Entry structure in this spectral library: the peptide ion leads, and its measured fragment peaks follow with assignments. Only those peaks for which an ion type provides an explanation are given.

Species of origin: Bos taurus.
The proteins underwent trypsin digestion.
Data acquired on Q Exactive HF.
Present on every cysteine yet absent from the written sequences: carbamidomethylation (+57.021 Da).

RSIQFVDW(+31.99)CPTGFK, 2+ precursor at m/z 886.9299
294.180;5 y2
351.203;11 y3
485.282;9 b4
549.303;25 y5
604.355;4 a5
632.349;12 b5
703.424;13 a6
709.326;6 y6
731.420;30 b6
829.415;13 b7-NH3
846.446;76 b7
878.411;24 parent-NH3^2+
910.377;16 y7-NH3
927.402;15 y7
1036.518;7 a8
1042.434;10 y8
1064.513;48 b8
1196.553;79 a9
1224.542;100 b9
1479.664;51 b12
1598.740;46 y13-H2O
1626.732;26 b13
Confidence: probable, 90%